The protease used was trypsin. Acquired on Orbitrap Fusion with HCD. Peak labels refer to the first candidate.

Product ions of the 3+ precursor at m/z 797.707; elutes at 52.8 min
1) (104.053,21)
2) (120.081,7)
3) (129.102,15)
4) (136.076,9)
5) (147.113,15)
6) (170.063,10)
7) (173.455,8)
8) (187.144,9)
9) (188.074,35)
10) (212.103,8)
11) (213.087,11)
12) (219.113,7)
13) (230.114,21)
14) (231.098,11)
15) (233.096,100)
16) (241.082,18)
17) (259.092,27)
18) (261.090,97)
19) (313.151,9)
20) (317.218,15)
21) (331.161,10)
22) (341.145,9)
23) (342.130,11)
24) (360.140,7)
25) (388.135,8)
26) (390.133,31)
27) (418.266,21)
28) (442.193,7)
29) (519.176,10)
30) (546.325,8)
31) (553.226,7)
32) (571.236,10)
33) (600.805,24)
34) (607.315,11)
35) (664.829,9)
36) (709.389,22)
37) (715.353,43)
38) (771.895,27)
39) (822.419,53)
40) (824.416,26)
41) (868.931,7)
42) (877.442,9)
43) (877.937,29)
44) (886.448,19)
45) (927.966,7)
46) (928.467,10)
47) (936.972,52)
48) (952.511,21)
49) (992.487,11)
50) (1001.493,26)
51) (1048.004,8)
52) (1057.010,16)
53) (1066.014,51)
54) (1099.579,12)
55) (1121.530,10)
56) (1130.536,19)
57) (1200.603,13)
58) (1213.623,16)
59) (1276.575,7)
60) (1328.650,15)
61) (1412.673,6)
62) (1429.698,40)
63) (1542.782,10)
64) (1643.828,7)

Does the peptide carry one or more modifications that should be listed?
The answer is no.

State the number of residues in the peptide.
The peptide is 20 residues long.

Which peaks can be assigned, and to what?
y1 at 147.113; y3 at 317.218; y4 at 418.266; y5 at 546.325; y6 at 709.389; y7 at 824.416; y8 at 952.511; y9 at 1099.579; y10 at 1213.623; y10 2+ at 607.315; y11 at 1328.650; y11 2+ at 664.829; y12 at 1429.698; y12 2+ at 715.353; y13 at 1542.782; y13 2+ at 771.895; y14 at 1643.828; y14 2+ at 822.419; y15 2+ at 886.448; y16 2+ at 936.972; y17 2+ at 1001.493; y18 2+ at 1066.014; y19 2+ at 1130.536; b2 at 261.090; b3 at 390.133; b4 at 519.176; y1-H2O at 129.102; y12-NH3 at 1412.673; y15-H2O 2+ at 877.442; y15-NH3 2+ at 877.937; y16-H2O 2+ at 927.966; y16-NH3 2+ at 928.467; y17-H2O 2+ at 992.487; y18-H2O 2+ at 1057.010; y19-H2O 2+ at 1121.530; a2 at 233.096; internal TQ-H2O at 212.103; internal ET-H2O at 213.087; internal TQ at 230.114; internal ET at 231.098; internal EE-H2O at 241.082; internal EE at 259.092; internal TQT-H2O at 313.151; internal TQT at 331.161; internal EET-H2O at 342.130; internal EET at 360.140; internal EEE at 388.135; Imm-M at 104.053; Imm-F at 120.081; Imm-Y at 136.076

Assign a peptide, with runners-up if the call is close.
MEEETQTITDNFKDYQTGLK, probability 0.99

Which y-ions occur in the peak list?
y1, y3, y4, y5, y6, y7, y8, y9, y10, y11, y12, y13, y14, y15, y16, y17, y18 and y19.

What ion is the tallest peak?
The peak at m/z 233.096 comes from a2, that is, the first 2 residues (ME), charge 1+, minus CO.

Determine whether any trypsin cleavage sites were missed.
The number of missed sites is 1: after K13.